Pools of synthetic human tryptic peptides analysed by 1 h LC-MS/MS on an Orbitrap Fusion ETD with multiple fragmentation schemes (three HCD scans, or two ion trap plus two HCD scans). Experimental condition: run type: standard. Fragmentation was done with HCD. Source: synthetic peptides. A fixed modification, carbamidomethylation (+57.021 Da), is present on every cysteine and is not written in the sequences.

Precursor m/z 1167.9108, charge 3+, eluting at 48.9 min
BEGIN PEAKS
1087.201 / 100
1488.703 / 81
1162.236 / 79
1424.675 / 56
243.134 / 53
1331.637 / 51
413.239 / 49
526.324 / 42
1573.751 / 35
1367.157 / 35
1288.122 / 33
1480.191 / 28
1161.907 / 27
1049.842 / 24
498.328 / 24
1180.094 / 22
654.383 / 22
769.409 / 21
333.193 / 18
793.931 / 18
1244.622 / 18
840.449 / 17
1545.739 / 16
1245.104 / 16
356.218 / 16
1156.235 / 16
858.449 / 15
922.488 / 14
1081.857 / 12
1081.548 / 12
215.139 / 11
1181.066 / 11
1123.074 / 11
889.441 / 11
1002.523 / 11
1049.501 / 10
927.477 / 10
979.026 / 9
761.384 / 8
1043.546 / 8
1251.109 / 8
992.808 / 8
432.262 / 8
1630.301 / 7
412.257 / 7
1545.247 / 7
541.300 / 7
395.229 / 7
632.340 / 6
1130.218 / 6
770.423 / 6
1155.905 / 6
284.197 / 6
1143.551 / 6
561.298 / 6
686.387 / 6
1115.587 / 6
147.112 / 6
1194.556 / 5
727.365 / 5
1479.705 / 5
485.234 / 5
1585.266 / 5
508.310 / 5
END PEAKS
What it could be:
1. LEIGIQDASSENCQLQESQKQLLQEAEVWK, probability 99%
Elemental formula: C149H241N41O54S
Calculated mass: 3500.7093 Da
Error: +0.4 ppm
Explained intensity: 89%
Observed mass: 3500.711 Da
Peak labels: y1 (147.112); y2 (333.193); y3 (432.262); y4 (561.298); y5 (632.340); y6 (761.384); y7 (889.441); y8 (1002.523); y11++ (686.387); y13++ (793.931); y14++ (858.449); y15++ (922.488); y16++ (979.026); y18++ (1123.074); y19++ (1180.094); y20++ (1244.622); y21++ (1288.122); y22++ (1331.637); y23++ (1367.157); y24++ (1424.675); y25++ (1488.703); y26++ (1545.247); y27++ (1573.751); y27+++ (1049.501); y28++ (1630.301); y28+++ (1087.201); y29+++ (1130.218); b2 (243.134); b3 (356.218); b4 (413.239); b5 (526.324); b6 (654.383); b7 (769.409); b8 (840.449); b9 (927.477); b11 (1143.551); b28++ (1585.266); y25-H2O++ (1479.705); y25-NH3++ (1480.191); b4-H2O (395.229); b5-H2O (508.310); a2 (215.139); a5 (498.328); p-H2O+++ (1161.907); p-NH3+++ (1162.236); internal IGI (284.197); internal IGIQ (412.257); y27+++ isotope (1049.842); y26++ isotope (1545.739)